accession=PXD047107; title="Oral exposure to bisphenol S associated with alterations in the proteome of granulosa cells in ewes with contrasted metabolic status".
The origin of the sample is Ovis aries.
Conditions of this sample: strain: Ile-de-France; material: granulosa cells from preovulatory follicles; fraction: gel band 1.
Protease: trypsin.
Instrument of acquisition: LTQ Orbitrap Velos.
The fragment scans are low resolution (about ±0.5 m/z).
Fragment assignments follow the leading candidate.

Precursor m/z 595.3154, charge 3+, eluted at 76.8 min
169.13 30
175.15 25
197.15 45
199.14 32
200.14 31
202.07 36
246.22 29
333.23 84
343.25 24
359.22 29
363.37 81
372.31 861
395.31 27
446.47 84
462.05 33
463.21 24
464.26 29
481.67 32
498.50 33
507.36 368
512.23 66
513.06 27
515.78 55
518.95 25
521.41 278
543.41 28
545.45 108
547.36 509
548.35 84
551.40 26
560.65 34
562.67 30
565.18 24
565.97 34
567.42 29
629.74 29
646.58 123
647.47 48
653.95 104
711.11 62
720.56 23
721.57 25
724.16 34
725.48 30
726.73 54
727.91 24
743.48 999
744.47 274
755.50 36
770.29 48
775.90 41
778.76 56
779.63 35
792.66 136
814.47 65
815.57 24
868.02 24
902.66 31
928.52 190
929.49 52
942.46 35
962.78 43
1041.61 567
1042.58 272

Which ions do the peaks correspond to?
y2	246.22
y3	333.23
y4	446.47
y5	547.36
y6	646.58
y7	743.48
y7(2+)	372.31
b7	814.47
b9	928.52
b10	1041.61
b10(2+)	521.41
y7-18	725.48
y5+i	548.35
y6+i	647.47
y7+i	744.47
b7+i	815.57
b9+i	929.49
b10+i	1042.58

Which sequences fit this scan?
DSFDHLVGGIPVTLSAR
Match confidence: high

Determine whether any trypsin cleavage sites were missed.
The peptide contains none.